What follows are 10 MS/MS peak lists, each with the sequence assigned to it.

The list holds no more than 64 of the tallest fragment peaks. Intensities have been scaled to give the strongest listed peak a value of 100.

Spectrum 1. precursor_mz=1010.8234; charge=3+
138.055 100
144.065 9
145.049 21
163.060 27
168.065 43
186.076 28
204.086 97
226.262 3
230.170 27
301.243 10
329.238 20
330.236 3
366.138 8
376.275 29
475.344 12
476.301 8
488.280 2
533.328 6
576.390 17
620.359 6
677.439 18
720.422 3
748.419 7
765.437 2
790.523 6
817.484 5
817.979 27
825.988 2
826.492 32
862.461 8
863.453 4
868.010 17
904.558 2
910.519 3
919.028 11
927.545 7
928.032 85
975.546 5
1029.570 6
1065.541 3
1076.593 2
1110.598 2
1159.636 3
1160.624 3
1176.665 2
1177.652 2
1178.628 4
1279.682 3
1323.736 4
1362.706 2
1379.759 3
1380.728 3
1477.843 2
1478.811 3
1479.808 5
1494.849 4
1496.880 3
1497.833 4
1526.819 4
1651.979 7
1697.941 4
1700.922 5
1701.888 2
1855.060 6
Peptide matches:
1. (tmt)-VFGSQN(HexNAc2Hex6)LTTVK(tmt) | 90%
Matched peaks: 138.055 -> HexNAc fragment oxonium | 144.065 -> HexNAc fragment oxonium | 168.065 -> HexNAc-2H2O oxonium | 186.076 -> HexNAc-H2O oxonium | 204.086 -> HexNAc oxonium | 230.170 -> tag ion | 301.243 -> a1+ | 329.238 -> b1+ | 366.138 -> HexHexNAc oxonium | 376.275 -> y1+ | 475.344 -> y2+ | 533.328 -> b3+ | 576.390 -> y3+ | 620.359 -> b4+ | 677.439 -> y4+ | 720.422 -> a5+ | 748.419 -> b5+ | 790.523 -> y5+ | 826.492 -> Y0++ | 862.461 -> b6+ | 904.558 -> y6+ | 928.032 -> Y1++ | 975.546 -> b7+ | 1029.570 -> Y2++ | 1076.593 -> b8+ | 1110.598 -> Y3++ | 1159.636 -> b9-H2O+ | 1160.624 -> b9-NH3+ | 1323.736 -> y10+ | 1651.979 -> Y0+ | 1855.060 -> Y1+

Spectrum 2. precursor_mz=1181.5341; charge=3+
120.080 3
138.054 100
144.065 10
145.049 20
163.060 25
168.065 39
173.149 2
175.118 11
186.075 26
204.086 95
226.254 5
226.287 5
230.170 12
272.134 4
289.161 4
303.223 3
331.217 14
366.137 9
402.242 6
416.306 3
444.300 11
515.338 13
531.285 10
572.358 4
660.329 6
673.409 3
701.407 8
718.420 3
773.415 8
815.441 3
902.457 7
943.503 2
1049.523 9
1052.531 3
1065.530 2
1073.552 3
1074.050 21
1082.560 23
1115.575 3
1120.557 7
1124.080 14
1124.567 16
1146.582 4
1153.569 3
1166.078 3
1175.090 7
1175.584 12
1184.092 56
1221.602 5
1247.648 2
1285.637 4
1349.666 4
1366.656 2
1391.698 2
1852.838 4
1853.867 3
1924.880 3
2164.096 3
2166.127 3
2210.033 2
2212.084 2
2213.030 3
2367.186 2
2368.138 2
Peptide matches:
1. (tmt)-TLAGEN(HexNAc2Hex6)QTAFEIEELNR | 90%
Matched peaks: 120.080 -> imm F | 138.054 -> HexNAc fragment oxonium | 144.065 -> HexNAc fragment oxonium | 168.065 -> HexNAc-2H2O oxonium | 175.118 -> y1+ | 186.075 -> HexNAc-H2O oxonium | 204.086 -> HexNAc oxonium | 230.170 -> tag ion | 272.134 -> y2-NH3+ | 289.161 -> y2+ | 303.223 -> a1+ | 331.217 -> b1+ | 366.137 -> HexHexNAc oxonium | 402.242 -> y3+ | 416.306 -> a2+ | 444.300 -> b2+ | 515.338 -> b3+ | 531.285 -> y4+ | 572.358 -> b4+ | 660.329 -> y5+ | 673.409 -> a5+ | 701.407 -> b5+ | 773.415 -> y6+ | 815.441 -> b6+ | 902.457 -> y7+ | 943.503 -> b7+ | 1049.523 -> y8+ | 1082.560 -> Y0++ | 1120.557 -> y9+ | 1184.092 -> Y1++ | 1221.602 -> y10+ | 1285.637 -> Y2++ | 1349.666 -> y11+ | 1366.656 -> Y3++ | 1391.698 -> b11+ | 2164.096 -> Y0+ | 2367.186 -> Y1+

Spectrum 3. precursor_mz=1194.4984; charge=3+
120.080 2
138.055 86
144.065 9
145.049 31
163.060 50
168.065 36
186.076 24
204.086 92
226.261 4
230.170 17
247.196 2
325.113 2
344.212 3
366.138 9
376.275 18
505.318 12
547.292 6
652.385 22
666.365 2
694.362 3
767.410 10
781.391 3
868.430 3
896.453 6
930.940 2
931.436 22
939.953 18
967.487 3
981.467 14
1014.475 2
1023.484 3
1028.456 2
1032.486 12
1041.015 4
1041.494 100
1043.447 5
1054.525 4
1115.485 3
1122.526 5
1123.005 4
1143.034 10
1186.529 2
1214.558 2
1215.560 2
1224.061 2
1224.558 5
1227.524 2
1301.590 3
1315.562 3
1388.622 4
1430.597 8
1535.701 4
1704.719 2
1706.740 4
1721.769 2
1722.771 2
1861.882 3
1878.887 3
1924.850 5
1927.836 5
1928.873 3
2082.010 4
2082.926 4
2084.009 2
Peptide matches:
1. (tmt)-N(HexNAc2Hex8)FSSC(cam)SAEDFEK(tmt) | 90%
Matched peaks: 120.080 -> imm F | 138.055 -> HexNAc fragment oxonium | 144.065 -> HexNAc fragment oxonium | 168.065 -> HexNAc-2H2O oxonium | 186.076 -> HexNAc-H2O oxonium | 204.086 -> HexNAc oxonium | 230.170 -> tag ion | 344.212 -> b1+ | 366.138 -> HexHexNAc oxonium | 376.275 -> y1+ | 505.318 -> y2+ | 652.385 -> y3+ | 767.410 -> y4+ | 896.453 -> y5+ | 939.953 -> Y0++ | 967.487 -> y6+ | 1041.494 -> Y1++ | 1054.525 -> y7+ | 1143.034 -> Y2++ | 1214.558 -> y8+ | 1215.560 -> y8+ isotope | 1224.061 -> Y3++ | 1224.558 -> Y3++ isotope | 1227.524 -> b9+ | 1301.590 -> y9+ | 1388.622 -> y10+ | 1535.701 -> y11+ | 1878.887 -> Y0+

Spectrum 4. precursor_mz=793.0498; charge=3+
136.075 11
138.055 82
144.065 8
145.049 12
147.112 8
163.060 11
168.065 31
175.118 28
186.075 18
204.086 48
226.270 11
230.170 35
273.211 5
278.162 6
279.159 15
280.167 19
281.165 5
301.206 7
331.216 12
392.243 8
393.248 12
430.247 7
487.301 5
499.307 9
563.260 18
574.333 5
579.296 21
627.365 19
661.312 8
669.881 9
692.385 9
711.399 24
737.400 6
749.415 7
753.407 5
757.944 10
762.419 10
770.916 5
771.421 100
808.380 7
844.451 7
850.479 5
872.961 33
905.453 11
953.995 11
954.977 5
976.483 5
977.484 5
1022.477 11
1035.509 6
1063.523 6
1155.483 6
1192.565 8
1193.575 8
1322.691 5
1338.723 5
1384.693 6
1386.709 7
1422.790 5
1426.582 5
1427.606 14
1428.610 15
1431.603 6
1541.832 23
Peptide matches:
1. (tmt)-GSLSYLN(HexNAc2Hex3Fuc1)VTR | 90%
Matched peaks: 136.075 -> imm Y | 138.055 -> HexNAc fragment oxonium | 144.065 -> HexNAc fragment oxonium | 168.065 -> HexNAc-2H2O oxonium | 175.118 -> y1+ | 186.075 -> HexNAc-H2O oxonium | 204.086 -> HexNAc oxonium | 230.170 -> tag ion | 487.301 -> b3+ | 574.333 -> b4+ | 669.881 -> Y0++ | 737.400 -> b5+ | 771.421 -> Y1++ | 844.451 -> Y1+Fuc++ | 850.479 -> b6+ | 872.961 -> Y2++ | 953.995 -> Y3++ | 1541.832 -> Y1+

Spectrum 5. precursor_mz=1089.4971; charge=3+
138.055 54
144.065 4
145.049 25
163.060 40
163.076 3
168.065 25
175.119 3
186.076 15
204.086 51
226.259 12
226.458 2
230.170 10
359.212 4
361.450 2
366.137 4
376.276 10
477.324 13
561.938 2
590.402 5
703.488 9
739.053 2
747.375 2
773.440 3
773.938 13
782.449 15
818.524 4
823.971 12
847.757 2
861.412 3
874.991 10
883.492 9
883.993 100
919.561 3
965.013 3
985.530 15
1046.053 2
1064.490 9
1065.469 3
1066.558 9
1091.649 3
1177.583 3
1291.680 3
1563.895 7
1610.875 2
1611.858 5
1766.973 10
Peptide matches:
1. (tmt)-EN(HexNAc2Hex8)ATTDLLTK(tmt) | 90%
Matched peaks: 138.055 -> HexNAc fragment oxonium | 144.065 -> HexNAc fragment oxonium | 168.065 -> HexNAc-2H2O oxonium | 186.076 -> HexNAc-H2O oxonium | 204.086 -> HexNAc oxonium | 230.170 -> tag ion | 359.212 -> b1+ | 366.137 -> HexHexNAc oxonium | 376.276 -> y1+ | 477.324 -> y2+ | 590.402 -> y3+ | 703.488 -> y4+ | 782.449 -> Y0++ | 818.524 -> y5+ | 861.412 -> b6+ | 883.993 -> Y1++ | 919.561 -> y6+ | 985.530 -> Y2++ | 1066.558 -> Y3++ | 1091.649 -> y8+ | 1563.895 -> Y0+ | 1766.973 -> Y1+

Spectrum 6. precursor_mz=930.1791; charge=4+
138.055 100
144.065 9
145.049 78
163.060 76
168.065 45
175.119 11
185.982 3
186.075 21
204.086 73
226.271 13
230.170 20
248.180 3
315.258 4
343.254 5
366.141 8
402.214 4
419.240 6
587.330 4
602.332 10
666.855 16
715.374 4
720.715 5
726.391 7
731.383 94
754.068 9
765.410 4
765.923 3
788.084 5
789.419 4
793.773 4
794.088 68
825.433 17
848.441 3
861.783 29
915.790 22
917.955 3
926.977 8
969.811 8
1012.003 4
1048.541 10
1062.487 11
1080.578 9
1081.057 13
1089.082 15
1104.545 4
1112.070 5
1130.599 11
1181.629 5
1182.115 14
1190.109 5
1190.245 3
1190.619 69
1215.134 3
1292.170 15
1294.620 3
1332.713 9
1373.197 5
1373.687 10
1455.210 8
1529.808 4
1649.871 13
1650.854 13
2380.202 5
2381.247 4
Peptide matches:
1. (tmt)-IN(HexNAc2Hex7)TTADEK(tmt)DPTNPFR | 90%
Matched peaks: 138.055 -> HexNAc fragment oxonium | 144.065 -> HexNAc fragment oxonium | 168.065 -> HexNAc-2H2O oxonium | 175.119 -> y1+ | 186.075 -> HexNAc-H2O oxonium | 204.086 -> HexNAc oxonium | 230.170 -> tag ion | 315.258 -> a1+ | 343.254 -> b1+ | 366.141 -> HexHexNAc oxonium | 402.214 -> y3-NH3+ | 419.240 -> y3+ | 602.332 -> y8++ | 666.855 -> y9++ | 715.374 -> b9-NH3++ | 726.391 -> Y0+++ | 731.383 -> y6+ | 794.088 -> Y1+++ | 861.783 -> Y2+++ | 915.790 -> Y3+++ | 917.955 -> y14++ | 969.811 -> Y4+++ | 1089.082 -> Y0++ | 1190.619 -> Y1++ | 1292.170 -> Y2++ | 1332.713 -> y9+ | 1373.197 -> Y3++ | 2380.202 -> Y1+

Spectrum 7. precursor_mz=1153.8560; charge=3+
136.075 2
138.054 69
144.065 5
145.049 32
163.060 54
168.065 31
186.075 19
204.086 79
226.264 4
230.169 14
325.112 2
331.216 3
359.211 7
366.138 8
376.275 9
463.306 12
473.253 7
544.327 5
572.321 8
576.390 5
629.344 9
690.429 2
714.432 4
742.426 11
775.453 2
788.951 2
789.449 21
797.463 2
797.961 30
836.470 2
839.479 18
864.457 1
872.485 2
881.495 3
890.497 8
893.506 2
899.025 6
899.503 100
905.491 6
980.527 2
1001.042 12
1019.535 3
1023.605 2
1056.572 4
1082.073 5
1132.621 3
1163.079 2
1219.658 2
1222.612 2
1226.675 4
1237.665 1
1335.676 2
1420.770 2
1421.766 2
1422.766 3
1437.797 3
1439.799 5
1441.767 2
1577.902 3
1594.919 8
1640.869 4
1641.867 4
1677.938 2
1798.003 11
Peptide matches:
1. (tmt)-ENVGIYN(HexNAc2Hex9)LSK(tmt) | 90%
Matched peaks: 136.075 -> imm Y | 138.054 -> HexNAc fragment oxonium | 144.065 -> HexNAc fragment oxonium | 168.065 -> HexNAc-2H2O oxonium | 186.075 -> HexNAc-H2O oxonium | 204.086 -> HexNAc oxonium | 230.169 -> tag ion | 331.216 -> a1+ | 359.211 -> b1+ | 366.138 -> HexHexNAc oxonium | 376.275 -> y1+ | 463.306 -> y2+ | 473.253 -> b2+ | 544.327 -> a3+ | 572.321 -> b3+ | 576.390 -> y3+ | 629.344 -> b4+ | 690.429 -> y4+ | 714.432 -> a5+ | 742.426 -> b5+ | 797.961 -> Y0++ | 836.470 -> y5-NH3+ | 899.503 -> Y1++ | 905.491 -> b6+ | 1001.042 -> Y2++ | 1019.535 -> b7+ | 1023.605 -> y7+ | 1082.073 -> Y3++ | 1132.621 -> b8+ | 1163.079 -> Y4++ | 1219.658 -> b9+ | 1594.919 -> Y0+ | 1798.003 -> Y1+

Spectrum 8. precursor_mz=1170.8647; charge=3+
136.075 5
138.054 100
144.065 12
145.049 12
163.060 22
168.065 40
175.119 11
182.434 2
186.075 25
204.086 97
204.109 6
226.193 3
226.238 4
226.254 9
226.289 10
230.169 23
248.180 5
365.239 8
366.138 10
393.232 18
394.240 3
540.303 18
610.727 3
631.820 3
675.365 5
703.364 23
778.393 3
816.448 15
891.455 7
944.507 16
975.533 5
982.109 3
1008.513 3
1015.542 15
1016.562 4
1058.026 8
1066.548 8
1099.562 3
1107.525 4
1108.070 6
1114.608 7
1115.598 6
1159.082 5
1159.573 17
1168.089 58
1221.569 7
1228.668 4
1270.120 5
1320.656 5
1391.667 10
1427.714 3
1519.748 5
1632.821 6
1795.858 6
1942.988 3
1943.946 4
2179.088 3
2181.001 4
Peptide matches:
1. (tmt)-YFYLQAVNSEGQN(HexNAc2Hex6)LTR | 90%
Matched peaks: 136.075 -> imm Y | 138.054 -> HexNAc fragment oxonium | 144.065 -> HexNAc fragment oxonium | 168.065 -> HexNAc-2H2O oxonium | 175.119 -> y1+ | 186.075 -> HexNAc-H2O oxonium | 204.086 -> HexNAc oxonium | 230.169 -> tag ion | 365.239 -> a1+ | 366.138 -> HexHexNAc oxonium | 393.232 -> b1+ | 540.303 -> b2+ | 675.365 -> a3+ | 703.364 -> b3+ | 816.448 -> b4+ | 944.507 -> b5+ | 1015.542 -> b6+ | 1066.548 -> Y0++ | 1099.562 -> y10-H2O+ | 1114.608 -> b7+ | 1168.089 -> Y1++ | 1228.668 -> b8+ | 1427.714 -> b10-NH3+

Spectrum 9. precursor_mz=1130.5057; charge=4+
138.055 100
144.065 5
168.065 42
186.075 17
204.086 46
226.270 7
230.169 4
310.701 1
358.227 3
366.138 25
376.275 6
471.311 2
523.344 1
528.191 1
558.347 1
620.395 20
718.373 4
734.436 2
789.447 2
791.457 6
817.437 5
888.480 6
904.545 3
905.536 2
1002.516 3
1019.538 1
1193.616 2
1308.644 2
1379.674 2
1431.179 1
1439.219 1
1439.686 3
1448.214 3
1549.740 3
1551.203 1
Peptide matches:
1. (tmt)-QLSC(cam)VANQN(HexNAc4Hex5)GSQADC(cam)ELGNPFK(tmt) isolated at M+1 | 90%
Matched peaks: 138.055 -> HexNAc fragment oxonium | 144.065 -> HexNAc fragment oxonium | 168.065 -> HexNAc-2H2O oxonium | 186.075 -> HexNAc-H2O oxonium | 204.086 -> HexNAc oxonium | 230.169 -> tag ion | 310.701 -> y3++ | 358.227 -> b1+ | 366.138 -> HexHexNAc oxonium | 376.275 -> y1+ | 471.311 -> b2+ | 523.344 -> y2+ | 528.191 -> Hex2HexNAc oxonium | 558.347 -> b3+ | 620.395 -> y3+ | 718.373 -> b4+ | 734.436 -> y4+ | 789.447 -> a5+ | 791.457 -> y5+ | 817.437 -> b5+ | 888.480 -> b6+ | 904.545 -> y6+ | 1002.516 -> b7+ | 1193.616 -> y8+ | 1308.644 -> y9+ | 1379.674 -> y10+ | 1448.214 -> Y0++ | 1549.740 -> Y1++

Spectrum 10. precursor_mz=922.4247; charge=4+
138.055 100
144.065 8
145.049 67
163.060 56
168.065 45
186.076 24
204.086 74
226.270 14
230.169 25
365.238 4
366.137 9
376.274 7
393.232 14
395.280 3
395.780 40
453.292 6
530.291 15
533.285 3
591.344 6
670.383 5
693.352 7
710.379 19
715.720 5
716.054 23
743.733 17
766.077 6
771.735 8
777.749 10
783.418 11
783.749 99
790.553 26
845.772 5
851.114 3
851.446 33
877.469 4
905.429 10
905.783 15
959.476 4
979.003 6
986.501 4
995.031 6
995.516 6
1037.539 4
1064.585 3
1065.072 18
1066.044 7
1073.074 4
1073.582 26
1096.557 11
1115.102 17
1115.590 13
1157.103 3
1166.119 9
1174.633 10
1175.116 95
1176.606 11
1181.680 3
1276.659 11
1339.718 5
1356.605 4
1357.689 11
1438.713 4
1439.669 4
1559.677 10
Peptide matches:
1. (tmt)-YHYN(HexNAc2Hex7)GTFEDGK(tmt)K(tmt) | 90%
Matched peaks: 138.055 -> HexNAc fragment oxonium | 144.065 -> HexNAc fragment oxonium | 168.065 -> HexNAc-2H2O oxonium | 186.076 -> HexNAc-H2O oxonium | 204.086 -> HexNAc oxonium | 230.169 -> tag ion | 365.238 -> a1+ | 366.137 -> HexHexNAc oxonium | 376.274 -> y1+ | 393.232 -> b1+ | 395.780 -> y3++ | 453.292 -> y4++ | 530.291 -> b2+ | 591.344 -> y6++ | 670.383 -> y8++ | 693.352 -> b3+ | 716.054 -> Y0+++ | 783.749 -> Y1+++ | 790.553 -> y3+ | 851.446 -> Y2+++ | 877.469 -> y11++ | 959.476 -> Y4+++ | 1073.582 -> Y0++ | 1175.116 -> Y1++ | 1181.680 -> y6+ | 1276.659 -> Y2++ | 1356.605 -> b9+ | 1357.689 -> Y3++ | 1438.713 -> Y4++

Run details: Species sampled: Homo sapiens. Conditions of this sample: strain: SaOS-2; material: osteosarcoma cells; tmt mix: MST4 overexpression and empty vector control, three replicates each. Proteins were cut into peptides with trypsin. The instrument was Orbitrap Fusion, and the fragmentation method was HCD.